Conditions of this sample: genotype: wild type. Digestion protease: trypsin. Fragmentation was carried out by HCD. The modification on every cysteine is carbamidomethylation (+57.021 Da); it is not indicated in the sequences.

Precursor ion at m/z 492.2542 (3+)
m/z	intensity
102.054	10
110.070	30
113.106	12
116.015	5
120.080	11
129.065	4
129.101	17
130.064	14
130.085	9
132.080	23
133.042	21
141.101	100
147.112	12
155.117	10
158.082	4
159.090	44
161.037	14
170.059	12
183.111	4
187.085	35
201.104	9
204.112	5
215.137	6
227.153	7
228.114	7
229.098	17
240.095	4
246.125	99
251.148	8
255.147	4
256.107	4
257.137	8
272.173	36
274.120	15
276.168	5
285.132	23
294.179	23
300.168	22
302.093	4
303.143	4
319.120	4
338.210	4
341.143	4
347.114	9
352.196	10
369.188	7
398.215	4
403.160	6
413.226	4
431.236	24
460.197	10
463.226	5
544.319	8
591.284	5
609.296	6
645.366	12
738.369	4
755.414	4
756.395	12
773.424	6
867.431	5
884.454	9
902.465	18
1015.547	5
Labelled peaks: {"immonium E": 102.054, "immonium H": 110.070, "immonium F": 120.080, "y1-H2O": 129.101, "y1-NH3": 130.085, "immonium C(cam)": 133.042, "y1": 147.112, "immonium W": 159.090, "a2": 272.173, "y2-H2O": 276.168, "y2": 294.179, "b2": 300.168, "int TLH": 352.196, "int LHF": 398.215, "int CIE": 403.160, "y3-H2O": 413.226, "y3": 431.236, "b3": 460.197, "y4": 544.319, "b9(2+)": 591.284, "y5": 645.366, "y6-H2O": 755.414, "y6-NH3": 756.395, "y6": 773.424, "y7-H2O": 884.454, "y7": 902.465, "y8": 1015.547}
Putative peptide: LWCIEQTLHFK
Estimated probability: 0.98
Modifications: only the fixed ones | Calculated monoisotopic mass: 1473.7439 Da | Error: -2.1 ppm | Share of listed intensity explained: 43% | Backbone bonds with an ion: 9 of 10 | Observed mass: 1473.741 Da | Cleavage: one end was not made by the enzyme | Order not shown by the fragments: L1-W2